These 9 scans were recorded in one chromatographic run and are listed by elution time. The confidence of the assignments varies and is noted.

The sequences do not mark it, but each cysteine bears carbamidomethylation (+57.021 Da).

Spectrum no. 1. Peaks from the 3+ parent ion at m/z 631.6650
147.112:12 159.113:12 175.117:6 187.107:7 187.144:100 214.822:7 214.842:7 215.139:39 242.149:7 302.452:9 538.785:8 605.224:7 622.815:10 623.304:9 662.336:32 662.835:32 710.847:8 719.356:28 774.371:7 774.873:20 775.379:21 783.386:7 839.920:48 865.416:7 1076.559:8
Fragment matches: 147.11 is y1, 662.34 is y11(2+), 719.36 is y12(2+), 783.39 is y13(2+), 215.14 is b2, 710.85 is y12-17(2+), 774.87 is y13-17(2+), 187.14 is a2, 242.15 is int(IQ), 662.84 is y11(2+) isotope, 775.38 is y13-17(2+) isotope
What it could be:
* TIIQNPNDAQKKEHEK (very likely)
Calculated mass: 1891.9752 Da
Order taken from the database: T1-I2, P6-E15

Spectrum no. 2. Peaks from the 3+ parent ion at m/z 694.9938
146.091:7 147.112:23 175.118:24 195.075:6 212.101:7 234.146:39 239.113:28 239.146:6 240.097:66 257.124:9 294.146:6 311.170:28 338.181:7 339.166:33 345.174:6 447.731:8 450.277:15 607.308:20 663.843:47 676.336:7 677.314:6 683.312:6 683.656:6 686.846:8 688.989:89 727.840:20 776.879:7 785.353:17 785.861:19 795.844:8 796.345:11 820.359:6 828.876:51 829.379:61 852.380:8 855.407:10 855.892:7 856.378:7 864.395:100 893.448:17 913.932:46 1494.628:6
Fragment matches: 147.11 is y1, 234.15 is y2, 727.84 is y12(2+), 785.35 is y13(2+), 828.88 is y14(2+), 864.40 is y15(2+), 913.93 is y16(2+), 257.12 is b2, 1494.63 is b13, 345.17 is y3-17, 820.36 is y14-17(2+), 855.41 is y15-18(2+), 855.89 is y15-17(2+), 239.11 is b2-18, 240.10 is b2-17, 338.18 is b3-18, 339.17 is b3-17, 795.84 is b14-18(2+), 796.35 is b14-17(2+), 852.38 is b15-18(2+), 688.99 is precursor-18(3+), 785.86 is y13(2+) isotope, 829.38 is y14(2+) isotope
What it could be:
* QQVASDENYRDSTNLQSK (very likely)
Calculated mass: 2081.9614 Da
Order taken from the database: E7-T13, N14-Q16

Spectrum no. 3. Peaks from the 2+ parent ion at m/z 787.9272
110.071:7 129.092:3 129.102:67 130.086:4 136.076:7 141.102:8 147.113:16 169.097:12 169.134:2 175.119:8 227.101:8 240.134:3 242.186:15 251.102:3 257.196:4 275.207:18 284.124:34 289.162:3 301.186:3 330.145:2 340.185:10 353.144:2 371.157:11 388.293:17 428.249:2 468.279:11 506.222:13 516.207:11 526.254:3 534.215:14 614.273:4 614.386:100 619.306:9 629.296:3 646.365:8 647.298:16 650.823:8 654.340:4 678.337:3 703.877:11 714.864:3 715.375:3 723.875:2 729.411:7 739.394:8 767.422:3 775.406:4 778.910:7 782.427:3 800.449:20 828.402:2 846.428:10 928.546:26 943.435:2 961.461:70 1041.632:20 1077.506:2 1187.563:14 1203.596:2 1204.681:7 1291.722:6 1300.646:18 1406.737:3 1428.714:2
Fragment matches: 147.11 is y1, 275.21 is y2, 388.29 is y3, 614.39 is y5, 729.41 is y6, 800.45 is y7, 928.55 is y8, 1041.63 is y9, 1204.68 is y10, 1291.72 is y11, 646.37 is y11(2+), 1406.74 is y12, 703.88 is y12(2+), 739.39 is y13(2+), 169.10 is b2, 284.12 is b3, 371.16 is b4, 534.22 is b5, 647.30 is b6, 775.41 is b7, 846.43 is b8, 961.46 is b9, 1187.56 is b11, 1300.65 is b12, 650.82 is b12(2+), 1428.71 is b13, 714.86 is b13(2+), 129.10 is y1-18, 130.09 is y1-17, 257.20 is y2-18, 782.43 is y7-18, 353.14 is b4-18, 516.21 is b5-18, 629.30 is b6-18, 943.44 is b9-18, 141.10 is a2, 506.22 is a5, 619.31 is a6, 778.91 is precursor-18(2+), 227.10 is int(PE), 242.19 is int(LK), 251.10 is int(SY), 340.19 is int(PEL), 428.25 is int(LKAD), 468.28 is int(PELK), 136.08 is immonium Y
What it could be:
* PADSYLKADPELKK (near certain)
Calculated mass: 1573.8352 Da
Protein: Fructose-bisphosphate aldolase (100118253, A0A7M7Q3V4)
Order taken from the database: P10-E11

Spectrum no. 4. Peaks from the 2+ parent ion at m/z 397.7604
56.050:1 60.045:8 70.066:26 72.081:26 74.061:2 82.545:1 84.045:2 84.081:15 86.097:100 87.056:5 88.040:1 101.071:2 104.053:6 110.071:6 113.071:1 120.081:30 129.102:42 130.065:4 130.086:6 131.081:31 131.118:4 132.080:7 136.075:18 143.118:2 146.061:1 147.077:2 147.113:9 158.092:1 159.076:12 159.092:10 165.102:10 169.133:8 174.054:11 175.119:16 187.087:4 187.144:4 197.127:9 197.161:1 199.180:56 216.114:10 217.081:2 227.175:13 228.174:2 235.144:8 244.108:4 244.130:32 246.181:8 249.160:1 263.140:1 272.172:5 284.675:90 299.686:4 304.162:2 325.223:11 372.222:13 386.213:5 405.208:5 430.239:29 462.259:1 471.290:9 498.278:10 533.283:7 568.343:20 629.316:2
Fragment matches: 147.11 is y1, 471.29 is y4, 568.34 is y5, 284.68 is y5(2+), 227.18 is b2, 129.10 is y1-18, 130.09 is y1-17, 199.18 is a2, 70.07 is immonium P, 84.08 is immonium K-17, 86.10 is immonium L/I, 87.06 is immonium N
What it could be:
* IIPNLPK (long shot)
* LLPVKPQ (long shot)

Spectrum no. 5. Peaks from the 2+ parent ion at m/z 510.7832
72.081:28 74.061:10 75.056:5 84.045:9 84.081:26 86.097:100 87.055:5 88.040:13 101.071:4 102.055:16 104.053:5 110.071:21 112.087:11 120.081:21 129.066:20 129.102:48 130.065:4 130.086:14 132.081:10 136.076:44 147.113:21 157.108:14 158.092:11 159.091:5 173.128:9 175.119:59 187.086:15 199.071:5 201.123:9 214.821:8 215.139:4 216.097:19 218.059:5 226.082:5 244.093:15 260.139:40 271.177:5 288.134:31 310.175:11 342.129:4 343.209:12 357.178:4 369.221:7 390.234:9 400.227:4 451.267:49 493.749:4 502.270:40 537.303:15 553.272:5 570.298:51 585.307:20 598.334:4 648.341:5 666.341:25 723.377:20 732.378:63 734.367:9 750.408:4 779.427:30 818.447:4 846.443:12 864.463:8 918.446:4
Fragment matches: 175.12 is y1, 451.27 is y3, 750.41 is y6, 864.46 is y7, 570.30 is b5, 846.44 is b7, 157.11 is y1-18, 158.09 is y1-17, 271.18 is y2-17, 553.27 is b5-17, 818.45 is a7, 502.27 is precursor-17(2+), 86.10 is immonium L/I, 87.06 is immonium N, 88.04 is immonium D, 112.09 is immonium R-17, 136.08 is immonium Y
What it could be:
* RNLADYLR (near certain)
Calculated mass: 1019.5512 Da
Protein: Proteasome subunit beta (100116234, A0A7M7GBC3)
Order taken from the database: L3-D5, Y6-L7
Likely also present: NELEFSGVK (2+), giving 147.11 is y1, 244.09 is b2, 357.18 is b3, 390.23 is y4, 537.30 is y5, 666.34 is y6, 779.43 is y7

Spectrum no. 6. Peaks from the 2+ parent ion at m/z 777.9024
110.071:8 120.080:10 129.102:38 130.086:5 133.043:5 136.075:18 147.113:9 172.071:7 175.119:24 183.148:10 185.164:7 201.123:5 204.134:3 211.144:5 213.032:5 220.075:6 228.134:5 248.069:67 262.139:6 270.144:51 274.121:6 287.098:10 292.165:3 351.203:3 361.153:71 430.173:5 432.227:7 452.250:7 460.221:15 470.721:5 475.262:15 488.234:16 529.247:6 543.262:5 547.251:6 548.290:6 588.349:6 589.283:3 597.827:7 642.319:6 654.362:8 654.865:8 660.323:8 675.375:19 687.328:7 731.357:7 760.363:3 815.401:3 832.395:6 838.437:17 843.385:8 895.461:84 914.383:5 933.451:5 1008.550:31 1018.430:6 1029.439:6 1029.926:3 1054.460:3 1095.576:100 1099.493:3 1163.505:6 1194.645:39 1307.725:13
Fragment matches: 175.12 is y1, 475.26 is y4, 588.35 is y5, 675.38 is y6, 838.44 is y7, 895.46 is y8, 1008.55 is y9, 1095.58 is y10, 548.29 is y10(2+), 1194.65 is y11, 597.83 is y11(2+), 1307.73 is y12, 654.36 is y12(2+), 248.07 is b2, 361.15 is b3, 460.22 is b4, 547.25 is b5, 529.25 is b5-18, 642.32 is b6-18, 220.08 is a2, 432.23 is a4, 201.12 is int(SL), 274.12 is int(CL), 133.04 is immonium C(cam), 136.08 is immonium Y, 654.87 is y12(2+) isotope
What it could be:
* SCLVSLGYSIGKDR (near certain)
Calculated mass: 1553.7872 Da
Order taken from the database: S1-C2, G11-D13

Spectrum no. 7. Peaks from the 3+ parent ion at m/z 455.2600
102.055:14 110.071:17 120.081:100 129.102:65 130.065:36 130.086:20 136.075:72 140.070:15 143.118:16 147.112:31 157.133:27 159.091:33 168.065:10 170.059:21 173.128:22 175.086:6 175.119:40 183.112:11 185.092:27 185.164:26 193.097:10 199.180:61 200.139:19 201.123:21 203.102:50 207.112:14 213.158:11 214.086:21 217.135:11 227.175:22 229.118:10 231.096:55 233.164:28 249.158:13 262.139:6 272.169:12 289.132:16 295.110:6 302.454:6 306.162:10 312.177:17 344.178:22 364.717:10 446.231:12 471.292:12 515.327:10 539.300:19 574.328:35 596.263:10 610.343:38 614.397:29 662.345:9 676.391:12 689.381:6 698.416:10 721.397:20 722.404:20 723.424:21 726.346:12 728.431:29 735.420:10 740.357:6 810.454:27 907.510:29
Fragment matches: 175.12 is y1, 312.18 is y2, 539.30 is y4, 610.34 is y5, 723.42 is y6, 810.45 is y7, 907.51 is y8, 231.10 is b2, 344.18 is b3, 203.10 is a2, 102.06 is immonium E, 110.07 is immonium H
What it could be:
* TELLPSIANLHR (near certain)
Calculated mass: 1362.7619 Da
Order taken from the database: T1-E2, N9-L10

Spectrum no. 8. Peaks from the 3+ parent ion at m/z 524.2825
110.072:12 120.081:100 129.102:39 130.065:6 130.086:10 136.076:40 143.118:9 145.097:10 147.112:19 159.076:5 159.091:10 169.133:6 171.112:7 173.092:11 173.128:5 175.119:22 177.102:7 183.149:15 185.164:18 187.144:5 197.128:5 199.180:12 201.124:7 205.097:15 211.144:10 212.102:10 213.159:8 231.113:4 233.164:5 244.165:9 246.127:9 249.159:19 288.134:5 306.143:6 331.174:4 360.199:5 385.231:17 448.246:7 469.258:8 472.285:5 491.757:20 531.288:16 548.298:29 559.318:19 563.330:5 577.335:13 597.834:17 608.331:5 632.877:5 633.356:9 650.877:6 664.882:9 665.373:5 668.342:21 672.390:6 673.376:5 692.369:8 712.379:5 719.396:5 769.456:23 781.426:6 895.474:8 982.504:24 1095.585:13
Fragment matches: 175.12 is y1, 531.29 is y4, 668.34 is y5, 781.43 is y6, 895.47 is y7, 448.25 is y7(2+), 982.50 is y8, 491.76 is y8(2+), 1095.59 is y9, 548.30 is y9(2+), 597.83 is y10(2+), 633.36 is y11(2+), 712.38 is y13(2+), 205.10 is b2, 306.14 is b3, 288.13 is b3-18, 177.10 is a2, 143.12 is int(AV-28), 145.10 is int(TA-28), 159.08 is int(GT), 171.11 is int(AV), 173.09 is int(TA), 173.13 is int(LS-28), 185.16 is int(VL-28), 201.12 is int(LS), 213.16 is int(VL), 110.07 is immonium H, 120.08 is immonium F
What it could be:
* FGTAVLSNLHNLER (near certain)
Calculated mass: 1569.8263 Da
Protein: Uncharacterized protein (A0A7M7R287)
Order taken from the database: N11-E13

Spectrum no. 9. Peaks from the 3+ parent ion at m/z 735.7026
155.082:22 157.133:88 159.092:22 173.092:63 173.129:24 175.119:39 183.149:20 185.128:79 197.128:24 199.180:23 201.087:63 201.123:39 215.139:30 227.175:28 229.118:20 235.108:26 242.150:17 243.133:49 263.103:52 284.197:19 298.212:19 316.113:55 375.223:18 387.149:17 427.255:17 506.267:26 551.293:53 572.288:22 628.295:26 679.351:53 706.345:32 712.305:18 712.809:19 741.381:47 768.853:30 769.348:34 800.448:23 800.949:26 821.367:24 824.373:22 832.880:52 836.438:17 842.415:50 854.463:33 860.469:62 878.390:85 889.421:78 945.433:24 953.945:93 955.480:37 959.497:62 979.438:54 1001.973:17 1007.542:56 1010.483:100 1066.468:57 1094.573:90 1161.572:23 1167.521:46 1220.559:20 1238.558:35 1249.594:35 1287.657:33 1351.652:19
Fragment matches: 375.22 is y3, 506.27 is y4, 706.35 is y6, 821.37 is y7, 878.39 is y8, 979.44 is y9, 1066.47 is y10, 1167.52 is y11, 1238.56 is y12, 1351.65 is y13, 201.09 is b2, 316.11 is b3, 387.15 is b4, 628.30 is b7, 741.38 is b8, 854.46 is b9, 1220.56 is y12-18, 836.44 is b9-18, 173.09 is a2, 242.15 is int(AGL), 284.20 is int(GLL), 298.21 is int(LLA)
What it could be:
* AEDAAGLLLLATSTGDAEMVEK (near certain)
Calculated mass: 2204.0882 Da
Order taken from the database: A1-E2, A5-L7, A17-E18, V20-K22

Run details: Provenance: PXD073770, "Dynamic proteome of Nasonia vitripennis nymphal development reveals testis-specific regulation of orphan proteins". The origin of the sample is Nasonia vitripennis. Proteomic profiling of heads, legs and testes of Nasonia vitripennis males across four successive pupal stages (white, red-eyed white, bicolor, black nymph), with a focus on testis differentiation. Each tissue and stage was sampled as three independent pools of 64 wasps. For digestion, trypsin was used. Spectra from Q Exactive HF.